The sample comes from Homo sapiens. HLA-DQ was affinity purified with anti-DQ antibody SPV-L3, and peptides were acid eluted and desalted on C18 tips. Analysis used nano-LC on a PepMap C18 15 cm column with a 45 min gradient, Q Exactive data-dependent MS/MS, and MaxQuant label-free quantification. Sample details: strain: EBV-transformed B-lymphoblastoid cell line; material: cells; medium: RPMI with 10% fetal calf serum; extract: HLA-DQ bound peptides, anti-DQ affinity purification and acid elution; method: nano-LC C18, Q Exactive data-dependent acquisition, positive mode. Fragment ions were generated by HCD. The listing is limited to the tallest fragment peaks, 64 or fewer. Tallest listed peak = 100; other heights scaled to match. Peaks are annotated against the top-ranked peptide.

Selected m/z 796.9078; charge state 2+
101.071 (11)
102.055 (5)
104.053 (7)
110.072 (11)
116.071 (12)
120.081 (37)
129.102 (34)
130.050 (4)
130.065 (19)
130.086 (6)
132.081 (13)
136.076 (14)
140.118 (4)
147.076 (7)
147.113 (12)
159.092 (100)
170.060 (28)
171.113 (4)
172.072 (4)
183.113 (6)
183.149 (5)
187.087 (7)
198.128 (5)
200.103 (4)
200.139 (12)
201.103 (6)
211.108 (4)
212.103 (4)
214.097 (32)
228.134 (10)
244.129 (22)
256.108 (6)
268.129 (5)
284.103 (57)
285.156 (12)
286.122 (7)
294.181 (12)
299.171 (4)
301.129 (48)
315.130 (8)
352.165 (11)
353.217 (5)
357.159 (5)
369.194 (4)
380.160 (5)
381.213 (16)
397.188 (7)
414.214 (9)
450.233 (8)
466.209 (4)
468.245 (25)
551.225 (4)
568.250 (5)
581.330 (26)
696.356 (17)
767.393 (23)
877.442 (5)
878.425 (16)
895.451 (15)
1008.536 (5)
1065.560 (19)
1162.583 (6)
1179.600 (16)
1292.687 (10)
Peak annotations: Imm-Q = 101.07, Imm-F = 120.08, y1-H2O = 129.10, y1-NH3 = 130.09, y1 = 147.11, Imm-W = 159.09, internal GL = 171.11, internal NG = 172.07, internal QA = 200.10, internal NL-CO = 200.14, internal NL = 228.13, b2-NH3 = 284.10, internal LNG = 285.16, y2 = 294.18, internal GLQ = 299.17, b2 = 301.13, internal QAD = 315.13, y3 = 381.21, b3-NH3 = 397.19, b3 = 414.21, y4-H2O = 450.23, y4 = 468.25, b5-NH3 = 568.25, y5 = 581.33, y6 = 696.36, y7 = 767.39, y8-H2O = 877.44, y8-NH3 = 878.43, y8 = 895.45, y9 = 1008.54, y10 = 1065.56, y11-NH3 = 1162.58, y11 = 1179.60, y12 = 1292.69
Proposed peptide: WNLNGLQADLSSFK (99%)
Modifications: none | Molecular formula: C72H109N19O22 | Precursor error: +1.0 ppm | Explained intensity: 69% | Bonds covered: 12 of 13 | Precursor neutral mass: 1591.801 Da | Order not shown by the fragments: W1-N2